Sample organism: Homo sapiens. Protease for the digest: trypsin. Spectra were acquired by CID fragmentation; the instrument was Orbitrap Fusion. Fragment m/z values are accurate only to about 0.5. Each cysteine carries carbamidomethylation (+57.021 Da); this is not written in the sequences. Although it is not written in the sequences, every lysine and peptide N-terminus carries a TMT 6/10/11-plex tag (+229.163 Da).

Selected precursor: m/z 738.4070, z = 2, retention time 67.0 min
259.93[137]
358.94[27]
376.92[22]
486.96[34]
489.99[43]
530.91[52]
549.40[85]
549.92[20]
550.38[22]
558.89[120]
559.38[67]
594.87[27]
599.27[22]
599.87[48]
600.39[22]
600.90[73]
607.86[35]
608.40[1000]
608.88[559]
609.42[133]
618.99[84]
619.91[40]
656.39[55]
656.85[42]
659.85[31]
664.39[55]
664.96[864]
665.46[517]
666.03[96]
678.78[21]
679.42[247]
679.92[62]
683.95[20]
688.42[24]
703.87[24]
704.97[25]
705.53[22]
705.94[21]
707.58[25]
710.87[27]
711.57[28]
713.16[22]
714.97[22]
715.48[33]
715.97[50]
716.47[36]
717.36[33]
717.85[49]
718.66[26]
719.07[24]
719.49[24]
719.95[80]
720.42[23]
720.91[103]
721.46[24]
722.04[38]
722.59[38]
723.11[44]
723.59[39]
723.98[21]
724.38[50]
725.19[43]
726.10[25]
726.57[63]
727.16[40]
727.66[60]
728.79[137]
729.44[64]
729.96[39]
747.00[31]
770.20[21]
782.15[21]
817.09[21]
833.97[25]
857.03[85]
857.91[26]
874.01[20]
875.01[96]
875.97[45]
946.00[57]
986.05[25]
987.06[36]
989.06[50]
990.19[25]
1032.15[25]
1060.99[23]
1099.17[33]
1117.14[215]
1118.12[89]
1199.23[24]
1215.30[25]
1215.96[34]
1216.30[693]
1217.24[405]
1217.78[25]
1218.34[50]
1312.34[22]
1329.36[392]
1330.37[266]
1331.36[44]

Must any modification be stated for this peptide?
None.

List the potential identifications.
  FLEQQNQVLQ	very high

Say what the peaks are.
y2+ = 259.93; y3+ = 358.94; b1+ = 376.92; y4+ = 486.96; b2+ = 489.99; b3+ = 618.99; b3+ isotope = 619.91; b4+ = 747.00; y7+ = 857.03; y7+ isotope = 857.91; b5+ = 875.01; b5+ isotope = 875.97; b6+ = 989.06; b6+ isotope = 990.19; b7+ = 1117.14; b7+ isotope = 1118.12; b8-NH3+ = 1199.23; b8+ = 1216.30; b8+ isotope = 1217.24; b9-NH3+ = 1312.34; b9+ = 1329.36; b9+ isotope = 1330.37

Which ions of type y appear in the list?
y2, y3, y4 and y7.

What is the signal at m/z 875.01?
m/z 875.01, ion b5+, the first 5 residues (FLEQQ), charge 1+.

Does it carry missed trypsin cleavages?
Missed cleavages: none.

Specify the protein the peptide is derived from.
Keratin, type II cytoskeletal 2 epidermal (KRT2, P35908), residues 198 to 207; it is shared, with other genes numbering 2.